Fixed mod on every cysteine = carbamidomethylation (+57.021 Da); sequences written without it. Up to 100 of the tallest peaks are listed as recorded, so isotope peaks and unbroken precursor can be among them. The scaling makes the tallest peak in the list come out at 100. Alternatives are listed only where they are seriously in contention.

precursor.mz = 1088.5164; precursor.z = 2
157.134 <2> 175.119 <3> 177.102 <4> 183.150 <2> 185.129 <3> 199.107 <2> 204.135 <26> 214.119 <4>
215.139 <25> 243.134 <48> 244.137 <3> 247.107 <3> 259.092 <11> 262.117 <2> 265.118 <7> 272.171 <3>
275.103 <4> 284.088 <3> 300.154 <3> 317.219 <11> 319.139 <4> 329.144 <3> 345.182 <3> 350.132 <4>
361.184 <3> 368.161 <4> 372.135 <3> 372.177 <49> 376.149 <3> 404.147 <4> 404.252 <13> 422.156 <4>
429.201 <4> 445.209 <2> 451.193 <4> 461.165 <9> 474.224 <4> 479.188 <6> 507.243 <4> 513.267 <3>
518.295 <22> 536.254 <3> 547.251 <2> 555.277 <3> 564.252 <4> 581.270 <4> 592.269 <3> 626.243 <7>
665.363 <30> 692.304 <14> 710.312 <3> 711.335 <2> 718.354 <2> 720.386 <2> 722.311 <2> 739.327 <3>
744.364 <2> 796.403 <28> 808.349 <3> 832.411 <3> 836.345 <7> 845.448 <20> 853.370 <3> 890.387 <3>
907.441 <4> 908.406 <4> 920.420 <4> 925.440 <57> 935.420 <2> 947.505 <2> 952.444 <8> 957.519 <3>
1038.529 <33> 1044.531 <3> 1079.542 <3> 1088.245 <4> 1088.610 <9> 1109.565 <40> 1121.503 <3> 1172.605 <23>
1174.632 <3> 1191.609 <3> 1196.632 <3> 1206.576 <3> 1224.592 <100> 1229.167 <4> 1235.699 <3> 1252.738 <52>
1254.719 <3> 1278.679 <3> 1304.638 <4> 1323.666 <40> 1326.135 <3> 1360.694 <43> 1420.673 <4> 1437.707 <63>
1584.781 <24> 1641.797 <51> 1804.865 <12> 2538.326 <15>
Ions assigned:
* 204.14 = y2 +GK
* 317.22 = y3 +I
* 404.25 = y4 +S
* 518.30 = y5 +N
* 665.36 = y6 +F
* 796.40 = y7 +M
* 925.44 = y8 +E
* 1038.53 = y9 +I
* 1109.57 = y10 +A
* 1224.59 = y11 +D
* 1323.67 = y12 +V
* 1437.71 = y13 +N
* 1584.78 = y14 +F
* 1641.80 = y15 +G
* 1804.87 = y16 +Y
* 243.13 = b2 +IE
* 372.18 = b3 +E
* 592.27 = b5 +YG
* 739.33 = b6 +F
* 853.37 = b7 +N
* 952.44 = b8 +V
* 907.44 = y8-H2O
* 1206.58 = y11-H2O
* 1420.67 = y13-NH3
* 836.35 = b7-NH3
* 935.42 = b8-NH3
* 215.14 = a2
* 711.34 = a6
* 157.13 = int(AI-CO)
* 185.13 = int(AI)
* 214.12 = int(NV)
* 259.09 = int(EE)
* 262.12 = int(FN)
* 300.15 = int(DAI)
* 319.14 = int(GFN)
* 329.14 = int(NVD)
* 350.13 = int(EYG)
* 368.16 = int(YGF)
* 404.15 = int(EEY-H2O)
* 422.16 = int(EEY)
* 429.20 = int(DAIE)
* 445.21 = int(AIEM)
* 244.14 = b2 M+1
Likeliest peptide: IEEYGFNVDAIEMFNSIGK
Estimated probability: 99%
Other contenders: -
Chemical formula: C98H146N22O32S; Calculated monoisotopic mass: 2175.0194 Da; Intensity explained: 69%; Cleavages seen: 16 of 18; Source protein: RING-type E3 ubiquitin transferase (NEMVEDRAFT_v1g244505, A7SDG7); Protein positions: 304-322

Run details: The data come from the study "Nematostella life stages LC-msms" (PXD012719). Organism of origin: Nematostella vectensis. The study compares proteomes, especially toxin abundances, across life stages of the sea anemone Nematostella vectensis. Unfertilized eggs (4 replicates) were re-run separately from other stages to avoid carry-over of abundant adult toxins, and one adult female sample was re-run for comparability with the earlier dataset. For digestion, trypsin was used. The instrument was Q Exactive. Fragment peaks have been charge-reduced to 1+ wherever their charge could be determined.